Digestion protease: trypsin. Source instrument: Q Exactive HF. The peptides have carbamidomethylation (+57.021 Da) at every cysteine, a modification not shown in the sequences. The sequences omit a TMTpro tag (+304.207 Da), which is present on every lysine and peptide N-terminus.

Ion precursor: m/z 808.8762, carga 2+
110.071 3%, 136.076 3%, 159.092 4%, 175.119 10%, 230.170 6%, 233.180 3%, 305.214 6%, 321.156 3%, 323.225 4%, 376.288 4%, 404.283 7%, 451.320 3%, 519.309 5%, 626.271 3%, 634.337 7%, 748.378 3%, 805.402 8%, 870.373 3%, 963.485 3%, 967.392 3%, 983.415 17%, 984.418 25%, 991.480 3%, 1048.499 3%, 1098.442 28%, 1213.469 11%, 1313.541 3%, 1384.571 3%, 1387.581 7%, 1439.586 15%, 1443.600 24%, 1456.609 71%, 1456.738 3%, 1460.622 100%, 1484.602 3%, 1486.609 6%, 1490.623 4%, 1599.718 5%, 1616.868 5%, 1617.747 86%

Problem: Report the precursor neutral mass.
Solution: Subtract 1.00728 from the m/z and multiply the result by 2: 1615.738 Da.

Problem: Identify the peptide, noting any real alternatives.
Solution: VDDNGWGCAYR, 0.99

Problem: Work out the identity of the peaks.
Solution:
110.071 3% unknown, 136.076 3% Imm-Y, 159.092 4% Imm-W, 175.119 10% y1, 230.170 6% unknown, 233.180 3% unknown, 305.214 6% intact tag, 321.156 3% y2-NH3, 323.225 4% unknown, 376.288 4% a1, 404.283 7% b1, 451.320 3% unknown, 519.309 5% b2, 626.271 3% y5, 634.337 7% b3, 748.378 3% b4, 805.402 8% b5, 870.373 3% unknown, 963.485 3% a6, 967.392 3% unknown, 983.415 17% y8, 984.418 25% unknown, 991.480 3% b6, 1048.499 3% b7, 1098.442 28% y9, 1213.469 11% y10, 1313.541 3% unknown, 1384.571 3% unknown, 1387.581 7% unknown, 1439.586 15% unknown, 1443.600 24% unknown, 1456.609 71% unknown, 1456.738 3% unknown, 1460.622 100% unknown, 1484.602 3% unknown, 1486.609 6% unknown, 1490.623 4% unknown, 1599.718 5% unknown, 1616.868 5% unknown, 1617.747 86% unknown

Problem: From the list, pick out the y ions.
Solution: y1, y5, y8, y9 and y10.

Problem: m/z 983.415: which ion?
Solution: m/z: 983.415 | Ion: y8 | Description: the last 8 residues (NGWGCAYR), charge 1+

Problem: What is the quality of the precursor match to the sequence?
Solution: Expected m/z 808.8760; deviation +0.3 ppm.

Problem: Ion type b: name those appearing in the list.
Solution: b1, b2, b3, b4, b5, b6 and b7.